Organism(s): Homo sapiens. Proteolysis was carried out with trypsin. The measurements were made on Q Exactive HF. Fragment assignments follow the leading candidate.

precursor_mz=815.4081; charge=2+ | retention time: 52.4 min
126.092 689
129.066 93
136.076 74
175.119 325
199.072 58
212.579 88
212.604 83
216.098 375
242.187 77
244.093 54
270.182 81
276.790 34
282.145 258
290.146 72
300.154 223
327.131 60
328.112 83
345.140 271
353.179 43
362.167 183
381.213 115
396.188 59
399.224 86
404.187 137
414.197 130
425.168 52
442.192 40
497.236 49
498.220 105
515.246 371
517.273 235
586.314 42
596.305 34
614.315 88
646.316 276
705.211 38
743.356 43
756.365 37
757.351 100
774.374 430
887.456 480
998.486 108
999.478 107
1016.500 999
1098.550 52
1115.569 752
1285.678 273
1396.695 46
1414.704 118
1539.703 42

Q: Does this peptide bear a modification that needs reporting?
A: Yes. Modification(s): acetylation on K4.

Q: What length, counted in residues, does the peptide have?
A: Peptide length = 13 residues.

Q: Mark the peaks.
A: y1 +R 175.119, y2 +D 290.146, y3 +N 404.187, y4 +L 517.273, y5 +E 646.316, y6 +Q 774.374, y7 +L 887.456, y8 +E 1016.500, y9 +V 1115.569, y10 +K[Acetyl] 1285.678, b2 +TN 216.098, b3 +E 345.140, b4 +K[Acetyl] 515.246, b5 +V 614.315, b6 +E 743.356, y6-H2O 756.365, y6-NH3 757.351, y8-H2O 998.486, y8-NH3 999.478, y9-NH3 1098.550, y11-H2O 1396.695, b2-NH3 199.072, b3-H2O 327.131, b3-NH3 328.112, b4-H2O 497.236, b4-NH3 498.220, b5-H2O 596.305, int(K[Acetyl]V-CO) 242.187, int(NE) 244.093, int(K[Acetyl]V) 270.182, int(EK[Acetyl]-H2O) 282.145, int(EK[Acetyl]) 300.154, int(EK[Acetyl]V-H2O) 381.213, int(NEK[Acetyl]-H2O) 396.188, int(EK[Acetyl]V) 399.224, int(NEK[Acetyl]) 414.197, imm. K(ac)-NH3 126.092

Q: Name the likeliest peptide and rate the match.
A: TNEK[Acetyl]VELQELNDR
P(correct): 0.99